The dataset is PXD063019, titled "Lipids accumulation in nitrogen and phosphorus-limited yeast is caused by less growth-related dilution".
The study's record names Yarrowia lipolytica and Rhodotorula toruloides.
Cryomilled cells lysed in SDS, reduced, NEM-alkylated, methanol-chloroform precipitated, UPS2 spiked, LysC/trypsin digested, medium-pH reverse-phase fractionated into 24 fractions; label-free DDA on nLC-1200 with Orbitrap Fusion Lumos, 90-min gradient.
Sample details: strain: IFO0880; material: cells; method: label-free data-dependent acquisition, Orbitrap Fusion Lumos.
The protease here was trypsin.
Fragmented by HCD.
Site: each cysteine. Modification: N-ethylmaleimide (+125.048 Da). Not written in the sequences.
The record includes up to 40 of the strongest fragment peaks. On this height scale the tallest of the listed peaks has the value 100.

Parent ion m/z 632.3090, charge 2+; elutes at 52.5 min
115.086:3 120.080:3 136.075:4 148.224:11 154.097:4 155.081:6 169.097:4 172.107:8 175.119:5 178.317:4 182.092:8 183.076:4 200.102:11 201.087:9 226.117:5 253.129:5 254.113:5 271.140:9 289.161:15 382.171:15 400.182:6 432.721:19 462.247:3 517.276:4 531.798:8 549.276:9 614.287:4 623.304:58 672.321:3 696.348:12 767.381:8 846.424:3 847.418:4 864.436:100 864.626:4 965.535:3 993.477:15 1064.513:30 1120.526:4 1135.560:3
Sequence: QAAEPAFSWTR (prob. 0.99)
Modified residues: none | Molecular formula: C57H82N16O17 | Explained intensity: 82% | Bonds covered: 9 of 10 | Precursor neutral mass: 1262.603 Da
Assigned peaks:
  864.436 y7
  623.304 precursor-H2O++
  1064.513 y9
  432.721 y7++
  382.171 b4-H2O
  993.477 y8
  696.348 y5
  200.102 b2
  549.276 y4
  201.087 int(AE)
  271.140 b3
  767.381 y6
  182.092 b2-H2O
  172.107 a2
  400.182 b4
  254.113 b3-NH3
  175.119 y1
  253.129 b3-H2O
  169.097 int(PA)
  183.076 b2-NH3
  847.418 y7-NH3
  1135.560 y10
  120.080 immonium F
  462.247 y3
  846.424 y7-H2O